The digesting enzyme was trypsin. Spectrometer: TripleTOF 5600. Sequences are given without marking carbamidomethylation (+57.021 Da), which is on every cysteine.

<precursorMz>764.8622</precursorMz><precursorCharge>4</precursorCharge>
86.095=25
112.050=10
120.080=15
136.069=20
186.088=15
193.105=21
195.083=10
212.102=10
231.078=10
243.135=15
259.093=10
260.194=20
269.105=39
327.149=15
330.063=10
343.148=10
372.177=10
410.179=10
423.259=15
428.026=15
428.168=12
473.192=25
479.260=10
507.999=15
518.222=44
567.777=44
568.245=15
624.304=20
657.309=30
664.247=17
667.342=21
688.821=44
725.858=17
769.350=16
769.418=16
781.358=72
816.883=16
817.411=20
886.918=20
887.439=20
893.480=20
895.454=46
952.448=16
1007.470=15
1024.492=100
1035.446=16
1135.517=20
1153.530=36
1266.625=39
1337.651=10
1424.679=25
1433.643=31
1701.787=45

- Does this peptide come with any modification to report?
  No, nothing to report.

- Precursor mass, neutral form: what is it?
  First m/z − 1.00728, then × 4: 3055.420 Da.

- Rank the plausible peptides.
  1. HMTADAAAHEVIEGQASALEELDDEYLK	very strong, 99%

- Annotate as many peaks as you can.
  86.095 -> L/I immonium; 186.088 -> GQ internal; 243.135 -> IE internal; 259.093 -> EE internal; 260.194 -> y2; 269.105 -> b2; 372.177 -> LEE internal; 423.259 -> y3; 473.192 -> ELDD internal; 479.260 -> HEVI internal; 518.222 -> b10²⁺; 624.304 -> b12²⁺; 667.342 -> y5; 688.821 -> b13²⁺; 781.358 -> b15²⁺; 816.883 -> b16²⁺; 886.918 -> b18-H2O²⁺; 895.454 -> y7; 952.448 -> b19²⁺; 1007.470 -> y8-NH3; 1024.492 -> y8; 1035.446 -> b10; 1135.517 -> y9-H2O; 1153.530 -> y9; 1266.625 -> y10; 1337.651 -> y11; 1424.679 -> y12; 1433.643 -> b14; 1701.787 -> b17-H2O

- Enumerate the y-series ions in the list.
  y2, y3, y5, y7, y8, y9, y10, y11 and y12.

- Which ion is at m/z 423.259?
  At m/z 423.259 the ion is y3, which denotes the last 3 residues (YLK), charge 1+.

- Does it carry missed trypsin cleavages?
  No missed cleavages.